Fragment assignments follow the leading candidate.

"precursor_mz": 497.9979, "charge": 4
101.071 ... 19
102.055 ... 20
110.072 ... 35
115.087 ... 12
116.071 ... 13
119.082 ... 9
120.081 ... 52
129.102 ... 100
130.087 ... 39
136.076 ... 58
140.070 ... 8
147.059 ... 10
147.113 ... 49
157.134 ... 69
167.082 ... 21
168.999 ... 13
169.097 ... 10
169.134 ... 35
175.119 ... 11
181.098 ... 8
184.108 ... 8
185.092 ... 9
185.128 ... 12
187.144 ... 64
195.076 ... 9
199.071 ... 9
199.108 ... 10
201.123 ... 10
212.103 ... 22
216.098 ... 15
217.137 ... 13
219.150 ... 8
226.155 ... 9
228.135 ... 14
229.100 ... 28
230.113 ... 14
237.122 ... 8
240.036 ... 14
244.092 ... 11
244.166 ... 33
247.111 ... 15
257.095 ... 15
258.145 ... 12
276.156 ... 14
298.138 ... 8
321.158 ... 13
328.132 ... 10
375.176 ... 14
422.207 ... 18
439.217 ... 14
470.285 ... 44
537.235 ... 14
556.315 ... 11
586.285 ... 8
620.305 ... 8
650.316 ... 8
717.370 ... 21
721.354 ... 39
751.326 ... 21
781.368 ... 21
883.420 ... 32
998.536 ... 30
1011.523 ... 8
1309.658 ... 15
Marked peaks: 147.113 is y1 | 276.156 is y2 | 439.217 is y3 | 586.285 is y4 | 883.420 is y7 | 1011.523 is y8 | 212.103 is b2 | 129.102 is y1-H2O | 130.087 is y1-NH3 | 258.145 is y2-H2O | 195.076 is b2-NH3 | 184.108 is a2 | 298.138 is int PAE | 101.071 is imm(Q) | 102.055 is imm(E) | 110.072 is imm(H) | 120.081 is imm(F) | 136.076 is imm(Y)
Proposed peptide: PNETTGQHLKPAEFYEK, 0.90
Chemical formula: C89H133N23O29; Theoretical neutral mass: 1987.9640 Da; Backbone bonds with an ion: 7 of 16; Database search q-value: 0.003; Protein match: tRNA uridine(34) hydroxylase (trhO, O31457); Neutral mass: 1987.962 Da

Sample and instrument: This sample is of Bacillus subtilis subsp. subtilis str. 168 origin. Sample conditions: strain: 168. The peptides result from digestion with trypsin. MS/MS acquired on Q Exactive.